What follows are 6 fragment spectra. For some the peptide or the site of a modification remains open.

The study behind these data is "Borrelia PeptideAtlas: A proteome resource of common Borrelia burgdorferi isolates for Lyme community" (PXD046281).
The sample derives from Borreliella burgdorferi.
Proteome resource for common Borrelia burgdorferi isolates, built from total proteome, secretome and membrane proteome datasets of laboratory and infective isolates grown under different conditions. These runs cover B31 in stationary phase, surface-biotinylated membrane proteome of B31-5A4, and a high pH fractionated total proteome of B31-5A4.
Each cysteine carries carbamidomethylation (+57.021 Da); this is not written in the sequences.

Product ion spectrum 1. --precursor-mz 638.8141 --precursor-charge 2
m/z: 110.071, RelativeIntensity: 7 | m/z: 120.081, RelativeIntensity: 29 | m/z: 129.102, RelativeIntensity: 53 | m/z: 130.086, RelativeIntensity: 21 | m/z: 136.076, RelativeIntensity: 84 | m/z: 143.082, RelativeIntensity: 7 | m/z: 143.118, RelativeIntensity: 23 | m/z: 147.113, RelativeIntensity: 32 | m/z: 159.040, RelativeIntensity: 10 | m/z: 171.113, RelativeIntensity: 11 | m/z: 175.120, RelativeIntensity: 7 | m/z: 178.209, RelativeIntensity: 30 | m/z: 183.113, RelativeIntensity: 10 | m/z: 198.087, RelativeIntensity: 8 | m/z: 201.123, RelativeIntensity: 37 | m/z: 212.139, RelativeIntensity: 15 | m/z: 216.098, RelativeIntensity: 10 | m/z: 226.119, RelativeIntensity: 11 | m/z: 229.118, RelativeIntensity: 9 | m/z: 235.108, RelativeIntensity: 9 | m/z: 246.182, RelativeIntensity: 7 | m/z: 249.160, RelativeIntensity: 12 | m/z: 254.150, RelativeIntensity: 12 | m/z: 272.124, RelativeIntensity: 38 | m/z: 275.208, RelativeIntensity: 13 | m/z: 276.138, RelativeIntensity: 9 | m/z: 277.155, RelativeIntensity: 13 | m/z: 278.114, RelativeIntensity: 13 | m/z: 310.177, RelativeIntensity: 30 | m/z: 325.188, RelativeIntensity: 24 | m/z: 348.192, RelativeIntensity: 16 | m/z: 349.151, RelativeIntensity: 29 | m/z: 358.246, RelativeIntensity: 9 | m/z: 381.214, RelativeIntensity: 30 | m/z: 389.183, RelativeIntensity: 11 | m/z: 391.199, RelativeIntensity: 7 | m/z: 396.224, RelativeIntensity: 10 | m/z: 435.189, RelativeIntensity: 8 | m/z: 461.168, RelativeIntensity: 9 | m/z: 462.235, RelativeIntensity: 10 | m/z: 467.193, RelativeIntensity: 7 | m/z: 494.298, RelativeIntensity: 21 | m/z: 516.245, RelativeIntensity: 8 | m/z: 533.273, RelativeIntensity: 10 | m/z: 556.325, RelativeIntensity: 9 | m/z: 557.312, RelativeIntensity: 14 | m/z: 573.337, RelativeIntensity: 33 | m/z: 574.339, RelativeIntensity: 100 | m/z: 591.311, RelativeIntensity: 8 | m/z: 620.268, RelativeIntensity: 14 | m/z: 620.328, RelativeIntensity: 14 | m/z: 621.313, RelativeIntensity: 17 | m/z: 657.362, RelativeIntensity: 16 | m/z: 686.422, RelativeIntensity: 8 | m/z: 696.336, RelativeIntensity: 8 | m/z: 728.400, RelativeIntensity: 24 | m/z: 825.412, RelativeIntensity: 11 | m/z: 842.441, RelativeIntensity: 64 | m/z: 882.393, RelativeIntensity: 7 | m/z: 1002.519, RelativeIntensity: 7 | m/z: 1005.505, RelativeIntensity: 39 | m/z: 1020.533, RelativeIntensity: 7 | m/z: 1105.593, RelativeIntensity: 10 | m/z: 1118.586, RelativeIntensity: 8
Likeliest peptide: (+42.01)-DLYNAYLAYK isolated at M+1 (90%)
Cleavages seen: 9 of 9
Residues whose order the peaks leave open: none
Identified fragments:
- 147.113: y1
- 310.177: y2
- 381.214: y3
- 494.298: y4
- 657.362: y5
- 728.400: y6
- 842.441: y7
- 1005.505: y8
- 1118.586: y9
- 129.102: y1-H2O
- 130.086: y1-NH3
- 825.412: y7-NH3
- 348.192: internal-AYL
- 349.151: internal-YNA
- 391.199: internal-LYN
- 462.235: internal-LYNA
- 136.076: immonium Y

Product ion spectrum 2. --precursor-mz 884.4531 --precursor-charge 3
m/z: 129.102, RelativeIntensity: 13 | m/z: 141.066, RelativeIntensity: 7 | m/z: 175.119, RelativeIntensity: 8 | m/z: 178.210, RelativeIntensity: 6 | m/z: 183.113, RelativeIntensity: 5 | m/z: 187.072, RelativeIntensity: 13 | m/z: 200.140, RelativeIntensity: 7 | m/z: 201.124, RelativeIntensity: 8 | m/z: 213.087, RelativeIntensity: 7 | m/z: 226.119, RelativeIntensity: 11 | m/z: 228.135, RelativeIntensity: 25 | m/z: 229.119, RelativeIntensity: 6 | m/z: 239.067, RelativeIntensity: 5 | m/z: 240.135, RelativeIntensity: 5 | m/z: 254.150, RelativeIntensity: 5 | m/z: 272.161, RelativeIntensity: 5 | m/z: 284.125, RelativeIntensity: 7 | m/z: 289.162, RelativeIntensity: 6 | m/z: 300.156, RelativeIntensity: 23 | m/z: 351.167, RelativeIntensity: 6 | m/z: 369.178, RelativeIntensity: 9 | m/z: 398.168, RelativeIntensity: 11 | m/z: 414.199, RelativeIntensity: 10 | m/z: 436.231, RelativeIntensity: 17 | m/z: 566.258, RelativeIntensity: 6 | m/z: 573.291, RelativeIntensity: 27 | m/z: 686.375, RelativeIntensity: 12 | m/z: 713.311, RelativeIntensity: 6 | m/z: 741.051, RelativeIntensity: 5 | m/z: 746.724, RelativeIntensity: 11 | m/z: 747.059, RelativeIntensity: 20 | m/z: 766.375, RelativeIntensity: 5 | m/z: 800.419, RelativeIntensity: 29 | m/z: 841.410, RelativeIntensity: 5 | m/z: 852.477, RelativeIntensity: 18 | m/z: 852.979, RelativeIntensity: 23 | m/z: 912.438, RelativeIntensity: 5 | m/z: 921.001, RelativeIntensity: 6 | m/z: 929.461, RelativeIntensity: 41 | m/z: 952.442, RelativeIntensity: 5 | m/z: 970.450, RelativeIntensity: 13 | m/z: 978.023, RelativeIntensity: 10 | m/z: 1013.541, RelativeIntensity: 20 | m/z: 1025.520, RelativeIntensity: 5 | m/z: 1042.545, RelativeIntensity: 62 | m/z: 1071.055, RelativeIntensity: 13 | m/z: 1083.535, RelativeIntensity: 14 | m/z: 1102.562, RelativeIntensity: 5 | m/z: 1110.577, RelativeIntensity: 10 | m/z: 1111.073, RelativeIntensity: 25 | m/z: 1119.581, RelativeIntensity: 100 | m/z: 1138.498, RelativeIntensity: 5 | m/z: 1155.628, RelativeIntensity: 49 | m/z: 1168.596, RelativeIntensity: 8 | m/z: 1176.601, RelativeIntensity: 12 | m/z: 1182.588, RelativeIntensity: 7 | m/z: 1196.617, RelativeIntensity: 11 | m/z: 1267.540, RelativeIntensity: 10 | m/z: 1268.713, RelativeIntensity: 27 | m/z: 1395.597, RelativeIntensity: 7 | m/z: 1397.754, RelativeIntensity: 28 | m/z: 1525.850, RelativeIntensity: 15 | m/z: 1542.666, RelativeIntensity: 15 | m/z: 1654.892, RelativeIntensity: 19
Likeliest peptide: ADLNPN(+0.98)ANSVEKEIILENLHFNR (98%)
Cleavages seen: 20 of 22
Residues whose order the peaks leave open: A1-D2, S9-V10
Identified fragments:
- 175.119: y1
- 289.162: y2
- 436.231: y3
- 573.291: y4
- 686.375: y5
- 800.419: y6
- 929.461: y7
- 1042.545: y8
- 1155.628: y9
- 1268.713: y10
- 1397.754: y11
- 1525.850: y12
- 1654.892: y13
- 921.001: y15^2
- 978.023: y16^2
- 1013.541: y17^2
- 1071.055: y18^2
- 1119.581: y19^2
- 1176.601: y20^2
- 187.072: b2
- 300.156: b3
- 414.199: b4
- 912.438: y7-NH3
- 1025.520: y8-NH3
- 1110.577: y19-H2O^2
- 1111.073: y19-NH3^2
- 272.161: a3
- 200.140: internal-LN-CO
- 201.124: internal-DL-CO
- 213.087: internal-PN(+0.98)
- 228.135: internal-LN
- 229.119: internal-DL
- 284.125: internal-PN(+0.98)A
- 398.168: internal-NPN(+0.98)A

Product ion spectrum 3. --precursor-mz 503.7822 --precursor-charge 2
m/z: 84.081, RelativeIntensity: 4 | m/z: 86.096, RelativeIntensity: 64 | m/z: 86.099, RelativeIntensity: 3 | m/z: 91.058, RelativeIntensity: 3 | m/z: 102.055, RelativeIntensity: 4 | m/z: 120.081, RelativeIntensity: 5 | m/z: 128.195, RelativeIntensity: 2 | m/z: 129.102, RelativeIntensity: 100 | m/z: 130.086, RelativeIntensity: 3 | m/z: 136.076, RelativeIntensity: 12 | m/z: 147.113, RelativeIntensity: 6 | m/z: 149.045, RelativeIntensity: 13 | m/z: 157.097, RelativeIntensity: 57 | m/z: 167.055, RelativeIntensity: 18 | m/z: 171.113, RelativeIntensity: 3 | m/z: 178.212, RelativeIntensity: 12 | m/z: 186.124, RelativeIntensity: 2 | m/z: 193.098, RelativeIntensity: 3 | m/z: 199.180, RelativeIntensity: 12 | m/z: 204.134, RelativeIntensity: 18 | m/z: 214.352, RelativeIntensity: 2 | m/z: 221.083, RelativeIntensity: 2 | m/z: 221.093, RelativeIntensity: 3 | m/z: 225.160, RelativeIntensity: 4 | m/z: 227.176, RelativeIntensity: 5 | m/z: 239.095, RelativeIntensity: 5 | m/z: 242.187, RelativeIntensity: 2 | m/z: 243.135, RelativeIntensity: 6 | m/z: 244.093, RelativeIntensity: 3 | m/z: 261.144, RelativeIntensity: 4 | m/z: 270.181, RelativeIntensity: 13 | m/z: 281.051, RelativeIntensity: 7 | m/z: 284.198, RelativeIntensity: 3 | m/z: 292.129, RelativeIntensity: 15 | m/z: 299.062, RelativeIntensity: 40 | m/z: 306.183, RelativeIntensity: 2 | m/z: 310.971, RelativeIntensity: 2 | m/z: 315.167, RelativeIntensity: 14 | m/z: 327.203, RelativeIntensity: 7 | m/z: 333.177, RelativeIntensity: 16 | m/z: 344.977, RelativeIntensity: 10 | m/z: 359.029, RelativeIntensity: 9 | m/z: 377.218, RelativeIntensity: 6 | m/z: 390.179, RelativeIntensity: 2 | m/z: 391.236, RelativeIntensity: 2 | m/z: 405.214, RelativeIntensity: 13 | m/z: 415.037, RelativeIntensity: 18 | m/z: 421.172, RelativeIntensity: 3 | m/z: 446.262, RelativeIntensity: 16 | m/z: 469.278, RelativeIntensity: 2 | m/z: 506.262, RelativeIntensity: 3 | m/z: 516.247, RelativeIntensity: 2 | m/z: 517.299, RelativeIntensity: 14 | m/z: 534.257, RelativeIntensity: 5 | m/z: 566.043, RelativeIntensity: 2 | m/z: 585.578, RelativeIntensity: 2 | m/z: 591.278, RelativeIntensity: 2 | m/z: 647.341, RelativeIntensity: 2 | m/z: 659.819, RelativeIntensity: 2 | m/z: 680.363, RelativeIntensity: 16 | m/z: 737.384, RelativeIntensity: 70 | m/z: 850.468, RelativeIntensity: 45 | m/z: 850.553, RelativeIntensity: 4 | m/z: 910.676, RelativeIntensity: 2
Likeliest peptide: (+42.01)-ILGYAIEGK isolated at M+1 (90%)
Cleavages seen: 8 of 8
Residues whose order the peaks leave open: none
Identified fragments:
- 147.113: y1
- 204.134: y2
- 333.177: y3
- 446.262: y4
- 517.299: y5
- 680.363: y6
- 737.384: y7
- 850.468: y8
- 129.102: y1-H2O
- 130.086: y1-NH3
- 186.124: y2-H2O
- 315.167: y3-H2O
- 292.129: internal-GYA
- 405.214: internal-LGYA
- 84.081: immonium K-NH3
- 86.096: immonium L/I
- 102.055: immonium E
- 136.076: immonium Y

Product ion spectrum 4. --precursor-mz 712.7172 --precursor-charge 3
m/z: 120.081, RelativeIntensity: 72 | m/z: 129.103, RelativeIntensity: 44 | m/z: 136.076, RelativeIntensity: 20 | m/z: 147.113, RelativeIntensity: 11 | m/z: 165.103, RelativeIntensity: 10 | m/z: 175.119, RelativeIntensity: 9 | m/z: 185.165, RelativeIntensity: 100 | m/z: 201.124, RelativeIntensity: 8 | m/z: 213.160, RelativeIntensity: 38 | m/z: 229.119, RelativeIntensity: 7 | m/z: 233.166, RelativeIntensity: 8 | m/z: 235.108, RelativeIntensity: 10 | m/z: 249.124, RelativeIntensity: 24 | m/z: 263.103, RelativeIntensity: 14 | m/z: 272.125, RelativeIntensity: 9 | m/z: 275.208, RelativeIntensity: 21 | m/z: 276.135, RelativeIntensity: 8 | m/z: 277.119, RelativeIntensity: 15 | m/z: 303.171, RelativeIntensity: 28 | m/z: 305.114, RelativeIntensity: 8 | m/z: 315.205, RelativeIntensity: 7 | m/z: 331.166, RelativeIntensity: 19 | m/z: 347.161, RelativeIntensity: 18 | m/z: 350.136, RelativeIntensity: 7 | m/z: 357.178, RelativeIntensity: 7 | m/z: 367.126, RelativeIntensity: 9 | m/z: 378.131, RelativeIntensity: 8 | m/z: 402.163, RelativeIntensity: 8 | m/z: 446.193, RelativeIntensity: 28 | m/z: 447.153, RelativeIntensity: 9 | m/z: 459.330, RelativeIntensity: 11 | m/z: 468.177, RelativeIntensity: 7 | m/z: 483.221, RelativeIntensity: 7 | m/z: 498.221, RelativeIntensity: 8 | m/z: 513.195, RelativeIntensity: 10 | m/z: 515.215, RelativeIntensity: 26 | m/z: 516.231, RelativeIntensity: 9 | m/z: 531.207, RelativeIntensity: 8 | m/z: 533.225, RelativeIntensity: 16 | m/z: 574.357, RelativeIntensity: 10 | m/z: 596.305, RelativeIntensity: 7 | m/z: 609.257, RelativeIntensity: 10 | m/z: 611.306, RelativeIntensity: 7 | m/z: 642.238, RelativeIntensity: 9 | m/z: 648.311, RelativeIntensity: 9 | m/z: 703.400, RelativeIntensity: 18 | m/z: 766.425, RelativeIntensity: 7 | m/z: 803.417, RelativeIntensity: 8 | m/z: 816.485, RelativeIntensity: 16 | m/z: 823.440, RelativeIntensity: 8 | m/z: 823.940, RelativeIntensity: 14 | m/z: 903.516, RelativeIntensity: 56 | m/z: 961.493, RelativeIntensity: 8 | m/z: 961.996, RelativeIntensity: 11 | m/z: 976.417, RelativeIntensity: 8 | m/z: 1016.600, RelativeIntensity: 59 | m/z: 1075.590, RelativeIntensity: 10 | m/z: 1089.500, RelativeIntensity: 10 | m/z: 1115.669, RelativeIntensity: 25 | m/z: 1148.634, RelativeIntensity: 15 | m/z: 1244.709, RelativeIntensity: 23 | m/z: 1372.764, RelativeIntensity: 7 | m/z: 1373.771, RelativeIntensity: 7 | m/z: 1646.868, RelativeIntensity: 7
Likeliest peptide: unknown

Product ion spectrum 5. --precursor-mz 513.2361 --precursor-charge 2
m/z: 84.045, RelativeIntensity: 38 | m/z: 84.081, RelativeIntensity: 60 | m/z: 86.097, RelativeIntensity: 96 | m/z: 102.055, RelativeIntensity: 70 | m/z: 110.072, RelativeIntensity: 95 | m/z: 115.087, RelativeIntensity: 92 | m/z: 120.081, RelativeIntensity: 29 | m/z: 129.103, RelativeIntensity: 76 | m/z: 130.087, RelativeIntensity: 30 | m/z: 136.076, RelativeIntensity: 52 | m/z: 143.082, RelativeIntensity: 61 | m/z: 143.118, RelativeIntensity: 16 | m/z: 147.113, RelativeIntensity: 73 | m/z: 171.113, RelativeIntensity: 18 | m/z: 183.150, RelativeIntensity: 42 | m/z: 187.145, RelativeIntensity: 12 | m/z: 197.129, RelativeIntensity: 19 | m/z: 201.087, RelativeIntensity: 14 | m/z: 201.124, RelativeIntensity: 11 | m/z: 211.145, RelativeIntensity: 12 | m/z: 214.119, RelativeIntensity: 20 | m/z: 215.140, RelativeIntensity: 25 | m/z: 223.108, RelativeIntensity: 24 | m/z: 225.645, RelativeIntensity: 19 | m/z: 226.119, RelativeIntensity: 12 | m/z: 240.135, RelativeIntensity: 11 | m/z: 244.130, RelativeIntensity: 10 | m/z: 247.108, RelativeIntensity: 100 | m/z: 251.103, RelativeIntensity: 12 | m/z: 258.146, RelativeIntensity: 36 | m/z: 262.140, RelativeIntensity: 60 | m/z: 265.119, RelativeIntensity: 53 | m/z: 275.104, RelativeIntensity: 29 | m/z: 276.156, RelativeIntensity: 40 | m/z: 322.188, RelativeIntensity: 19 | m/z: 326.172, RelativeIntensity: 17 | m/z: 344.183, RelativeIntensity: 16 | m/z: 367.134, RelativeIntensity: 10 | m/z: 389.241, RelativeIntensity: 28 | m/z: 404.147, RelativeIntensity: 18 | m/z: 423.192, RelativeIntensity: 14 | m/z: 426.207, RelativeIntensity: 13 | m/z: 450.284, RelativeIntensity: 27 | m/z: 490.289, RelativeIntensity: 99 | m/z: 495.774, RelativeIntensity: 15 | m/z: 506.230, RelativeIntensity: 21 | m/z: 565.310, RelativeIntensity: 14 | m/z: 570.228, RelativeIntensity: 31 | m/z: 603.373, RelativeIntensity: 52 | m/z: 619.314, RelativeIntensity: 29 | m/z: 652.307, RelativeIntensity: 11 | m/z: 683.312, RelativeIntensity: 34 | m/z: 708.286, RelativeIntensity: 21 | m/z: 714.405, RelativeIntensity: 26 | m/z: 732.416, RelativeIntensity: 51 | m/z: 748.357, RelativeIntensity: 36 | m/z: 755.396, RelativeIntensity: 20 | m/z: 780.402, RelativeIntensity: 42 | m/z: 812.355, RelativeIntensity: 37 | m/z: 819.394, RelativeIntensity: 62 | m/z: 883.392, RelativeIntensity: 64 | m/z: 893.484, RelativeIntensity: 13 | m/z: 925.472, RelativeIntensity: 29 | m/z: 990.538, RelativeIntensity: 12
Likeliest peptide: (+42.01)-VAEIM(+15.99)M(+15.99)EK isolated at M+1 (90%)
Cleavages seen: 7 of 7
Residues whose order the peaks leave open: none
Identified fragments:
- 147.113: y1
- 276.156: y2
- 423.192: y3
- 570.228: y4
- 683.312: y5
- 812.355: y6
- 883.392: y7
- 129.103: y1-H2O
- 130.087: y1-NH3
- 258.146: y2-H2O
- 506.230: y4-CH4SO
- 619.314: y5-CH4SO
- 748.357: y6-CH4SO
- 819.394: y7-CH4SO
- 84.045: immonium E-H2O
- 84.081: immonium K-NH3
- 86.097: immonium L/I
- 102.055: immonium E

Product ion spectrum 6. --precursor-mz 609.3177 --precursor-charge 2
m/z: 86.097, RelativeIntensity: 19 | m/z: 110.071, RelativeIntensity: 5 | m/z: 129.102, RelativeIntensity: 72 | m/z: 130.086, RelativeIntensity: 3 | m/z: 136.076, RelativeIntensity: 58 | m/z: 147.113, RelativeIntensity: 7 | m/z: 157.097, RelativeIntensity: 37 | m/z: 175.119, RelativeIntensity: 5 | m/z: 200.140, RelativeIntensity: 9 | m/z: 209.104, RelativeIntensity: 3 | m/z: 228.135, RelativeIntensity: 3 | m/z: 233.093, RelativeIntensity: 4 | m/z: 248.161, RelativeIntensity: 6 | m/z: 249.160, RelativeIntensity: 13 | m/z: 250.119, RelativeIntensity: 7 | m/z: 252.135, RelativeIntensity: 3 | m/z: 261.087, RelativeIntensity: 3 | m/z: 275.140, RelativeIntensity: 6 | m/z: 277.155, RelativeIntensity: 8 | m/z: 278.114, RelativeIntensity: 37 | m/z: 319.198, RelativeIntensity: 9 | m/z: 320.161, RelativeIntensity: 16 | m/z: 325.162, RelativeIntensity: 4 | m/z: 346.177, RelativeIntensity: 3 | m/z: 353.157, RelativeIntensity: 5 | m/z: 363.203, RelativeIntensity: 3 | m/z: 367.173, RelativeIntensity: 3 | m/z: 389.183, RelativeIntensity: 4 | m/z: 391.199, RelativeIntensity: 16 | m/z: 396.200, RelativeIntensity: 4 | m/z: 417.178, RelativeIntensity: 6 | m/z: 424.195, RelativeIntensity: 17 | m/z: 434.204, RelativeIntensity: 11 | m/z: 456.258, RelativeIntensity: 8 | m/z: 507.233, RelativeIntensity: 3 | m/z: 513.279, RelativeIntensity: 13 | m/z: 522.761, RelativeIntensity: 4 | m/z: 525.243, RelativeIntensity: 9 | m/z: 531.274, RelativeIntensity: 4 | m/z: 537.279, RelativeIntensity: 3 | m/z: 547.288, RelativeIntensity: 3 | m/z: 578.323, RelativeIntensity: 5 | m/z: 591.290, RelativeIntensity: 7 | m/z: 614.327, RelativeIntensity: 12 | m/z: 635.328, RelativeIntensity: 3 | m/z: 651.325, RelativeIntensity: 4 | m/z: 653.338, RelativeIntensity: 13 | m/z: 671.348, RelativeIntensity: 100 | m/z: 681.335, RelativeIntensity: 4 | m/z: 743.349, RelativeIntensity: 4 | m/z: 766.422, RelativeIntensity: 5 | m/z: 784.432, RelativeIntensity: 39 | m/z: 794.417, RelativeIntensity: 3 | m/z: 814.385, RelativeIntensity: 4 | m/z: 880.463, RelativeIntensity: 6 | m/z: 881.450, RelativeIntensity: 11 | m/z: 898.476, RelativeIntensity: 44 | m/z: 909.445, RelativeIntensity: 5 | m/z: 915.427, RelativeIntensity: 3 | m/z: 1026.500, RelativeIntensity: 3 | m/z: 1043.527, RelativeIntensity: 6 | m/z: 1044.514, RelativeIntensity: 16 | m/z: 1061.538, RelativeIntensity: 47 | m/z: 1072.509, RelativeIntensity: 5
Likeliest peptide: (+42.01)-IYNIGTGHATK isolated at M+1 (90%)
Cleavages seen: 9 of 10
Residues whose order the peaks leave open: Y2-N3
Identified fragments:
- 147.113: y1
- 248.161: y2
- 319.198: y3
- 456.258: y4
- 513.279: y5
- 614.327: y6
- 671.348: y7
- 784.432: y8
- 1061.538: y10
- 531.274: y10^2
- 129.102: y1-H2O
- 130.086: y1-NH3
- 653.338: y7-H2O
- 766.422: y8-H2O
- 1043.527: y10-H2O
- 1044.514: y10-NH3
- 522.761: y10-NH3^2
- 200.140: internal-NI-CO
- 209.104: internal-HA
- 228.135: internal-NI
- 250.119: internal-YN-CO
- 278.114: internal-YN
- 353.157: internal-GTGH
- 367.173: internal-TGHA
- 391.199: internal-YNI
- 86.097: immonium L/I
- 110.071: immonium H
- 136.076: immonium Y